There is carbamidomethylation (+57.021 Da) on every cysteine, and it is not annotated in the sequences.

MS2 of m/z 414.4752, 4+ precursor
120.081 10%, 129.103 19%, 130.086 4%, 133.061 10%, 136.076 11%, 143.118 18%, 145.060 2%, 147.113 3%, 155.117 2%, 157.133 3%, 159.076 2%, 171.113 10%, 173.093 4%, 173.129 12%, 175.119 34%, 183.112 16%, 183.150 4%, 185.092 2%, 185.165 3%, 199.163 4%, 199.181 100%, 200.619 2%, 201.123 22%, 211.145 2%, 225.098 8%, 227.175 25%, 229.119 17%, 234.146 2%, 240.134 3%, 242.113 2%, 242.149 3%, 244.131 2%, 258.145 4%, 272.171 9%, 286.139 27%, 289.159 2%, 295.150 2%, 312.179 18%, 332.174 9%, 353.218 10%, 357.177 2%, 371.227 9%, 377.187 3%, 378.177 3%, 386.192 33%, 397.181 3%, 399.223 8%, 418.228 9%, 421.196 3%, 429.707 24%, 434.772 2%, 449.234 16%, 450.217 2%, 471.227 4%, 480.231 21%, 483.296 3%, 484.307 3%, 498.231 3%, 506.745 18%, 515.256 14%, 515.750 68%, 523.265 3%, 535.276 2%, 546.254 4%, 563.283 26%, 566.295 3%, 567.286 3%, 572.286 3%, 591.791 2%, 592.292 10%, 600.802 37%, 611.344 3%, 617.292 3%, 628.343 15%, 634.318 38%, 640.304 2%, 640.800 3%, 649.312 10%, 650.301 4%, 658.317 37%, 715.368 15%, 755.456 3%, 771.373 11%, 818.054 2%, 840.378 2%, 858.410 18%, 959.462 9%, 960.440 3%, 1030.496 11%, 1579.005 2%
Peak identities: 143.118: GI-CO internal, 171.113: GI internal, 173.093: AT internal, 175.119: y1+, 199.181: a2+, 201.123: LD-CO internal, 225.098: SH internal, 227.175: b2+, 229.119: LD internal, 242.149: GIA internal, 286.139: LDG internal, 295.150: y2-NH3+, 312.179: y2+, 357.177: DGIA internal, 386.192: y6++, 397.181: ATSH internal, 399.223: LLDG internal, 421.196: y7-NH3++, 429.707: y7++, 449.234: y3+, 471.227: y8-H2O++, 480.231: y8++, 506.745: y9-H2O++, 515.750: y9++, 546.254: y4-NH3+, 563.283: y4+, 572.286: y10++, 591.791: y11-H2O++, 592.292: y11-NH3++, 600.802: y11++, 617.292: y5-NH3+, 634.318: y5+, 649.312: y12-H2O++, 658.317: y12++, 771.373: y6+, 858.410: y7+, 959.462: y8+, 1030.496: y9+
Candidate sequences:
- LLLDGIATSHANHHR (prob. 99%)
Modifications: none; Molecular formula: C71H115N25O21; Theoretical neutral mass: 1653.8699 Da; Precursor mass error: +1.1 ppm; Matched intensity: 72%; Bonds covered: 13 of 14; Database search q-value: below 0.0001; Protein match: Endophilin-B1 (NEMVEDRAFT_v1g169360, A7SDK8); Location: 211-225; Precursor neutral mass: 1653.872 Da

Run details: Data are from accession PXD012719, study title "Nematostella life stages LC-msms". Derived from Nematostella vectensis. The protease here was trypsin. MS2 spectra: HCD, acquired on Q Exactive.